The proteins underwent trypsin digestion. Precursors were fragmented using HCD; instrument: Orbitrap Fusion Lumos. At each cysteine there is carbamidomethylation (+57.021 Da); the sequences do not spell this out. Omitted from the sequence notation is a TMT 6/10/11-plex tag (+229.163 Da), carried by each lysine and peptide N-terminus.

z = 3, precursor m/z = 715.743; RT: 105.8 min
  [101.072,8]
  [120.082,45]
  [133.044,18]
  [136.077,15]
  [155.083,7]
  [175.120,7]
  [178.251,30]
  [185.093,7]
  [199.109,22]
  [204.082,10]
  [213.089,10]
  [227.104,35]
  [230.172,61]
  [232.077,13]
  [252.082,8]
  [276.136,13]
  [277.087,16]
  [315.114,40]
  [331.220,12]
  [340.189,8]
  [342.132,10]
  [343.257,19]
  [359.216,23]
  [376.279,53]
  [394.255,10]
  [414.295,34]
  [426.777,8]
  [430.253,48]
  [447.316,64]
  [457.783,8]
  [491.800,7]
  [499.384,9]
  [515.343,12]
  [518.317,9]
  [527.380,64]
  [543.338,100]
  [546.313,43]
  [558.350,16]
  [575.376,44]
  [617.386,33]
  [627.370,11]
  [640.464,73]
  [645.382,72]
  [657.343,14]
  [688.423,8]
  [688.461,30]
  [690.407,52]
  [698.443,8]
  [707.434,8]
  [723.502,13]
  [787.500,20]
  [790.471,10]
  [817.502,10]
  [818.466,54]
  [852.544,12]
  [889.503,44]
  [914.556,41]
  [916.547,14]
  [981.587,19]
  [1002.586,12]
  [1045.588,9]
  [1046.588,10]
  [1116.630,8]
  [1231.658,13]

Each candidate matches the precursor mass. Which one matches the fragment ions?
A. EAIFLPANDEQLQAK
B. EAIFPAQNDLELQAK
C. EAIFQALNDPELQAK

The answer is C. Compare the matched b and y ions: 8 for A, 9 for B and 16 for C.

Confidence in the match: almost certain
Annotated peaks: 101.072 imm Q, 120.082 imm F, 185.093 DP-CO internal, 199.109 PE-CO internal, 213.089 DP internal, 227.104 PE internal, 230.172 cleaved tag, 276.136 FQ internal, 331.220 a(1), 340.189 PEL internal, 342.132 DPE internal, 359.216 b(1), 376.279 y(1), 430.253 b(2), 447.316 y(2), 457.783 y(6)++, 515.343 a(3), 543.338 b(3), 558.350 y(3)-NH3, 575.376 y(3), 688.461 y(4), 690.407 b(4), 790.471 a(5), 817.502 y(5), 818.466 b(5), 889.503 b(6), 914.556 y(6), 1002.586 b(7), 1116.630 b(8), 1231.658 b(9)